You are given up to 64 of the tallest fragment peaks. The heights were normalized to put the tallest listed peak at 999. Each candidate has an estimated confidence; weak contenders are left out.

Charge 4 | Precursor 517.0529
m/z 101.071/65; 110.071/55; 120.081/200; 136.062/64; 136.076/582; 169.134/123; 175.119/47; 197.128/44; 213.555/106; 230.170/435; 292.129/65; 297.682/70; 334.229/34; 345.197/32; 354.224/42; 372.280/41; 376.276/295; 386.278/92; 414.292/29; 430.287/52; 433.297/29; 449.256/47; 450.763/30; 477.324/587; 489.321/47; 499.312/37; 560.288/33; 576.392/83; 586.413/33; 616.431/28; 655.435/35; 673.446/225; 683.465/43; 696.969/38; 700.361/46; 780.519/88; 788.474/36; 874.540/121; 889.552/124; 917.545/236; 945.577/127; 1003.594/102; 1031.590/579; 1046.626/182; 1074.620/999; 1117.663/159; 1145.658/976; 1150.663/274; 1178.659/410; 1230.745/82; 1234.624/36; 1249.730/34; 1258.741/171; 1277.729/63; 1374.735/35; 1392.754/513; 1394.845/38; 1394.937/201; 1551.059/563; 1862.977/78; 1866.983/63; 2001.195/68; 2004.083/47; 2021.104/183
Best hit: [+229.1629]-DSQK[+229.1629]NFVDPVTK[+229.1629] (0.99)
Modified residues: a TMT 6/10/11-plex tag on the N-terminus, a TMT 6/10/11-plex tag on K4 and a TMT 6/10/11-plex tag on K12; Explained intensity: 43%; Cleavages seen: 10 of 11; Protein's organism: Homo sapiens; Precursor neutral mass: 2064.182 Da; Stretches of unproven order: S2-Q3
Annotated peaks:
mz,ion
101.071,immonium Q
120.081,immonium F
230.170,cleaved tag
345.197,b1
376.276,y1
450.763,b4-NH3++
477.324,y2
560.288,b3
576.392,y3
655.435,y4-H2O
673.446,y4
788.474,y5
889.552,a4
917.545,b4
1003.594,a5
1031.590,b5
1150.663,a6
1178.659,b6
1249.730,a7
1277.729,b7
1374.735,b8-H2O
1392.754,b8

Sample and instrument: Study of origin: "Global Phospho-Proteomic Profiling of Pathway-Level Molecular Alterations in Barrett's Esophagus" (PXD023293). Species: Homo sapiens. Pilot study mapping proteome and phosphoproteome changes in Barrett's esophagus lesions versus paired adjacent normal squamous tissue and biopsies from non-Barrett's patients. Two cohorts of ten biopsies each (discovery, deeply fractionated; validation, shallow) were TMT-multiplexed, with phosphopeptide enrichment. Conditions of this sample: material: esophageal biopsy; multiplexed: Barrett's esophagus, paired adjacent normal and non-Barrett's control biopsies. The proteins had been digested by trypsin. Measured on Q Exactive HF-X. Peaks come from MaxQuant's processed lists, in which most multiply charged fragments are given as 1+.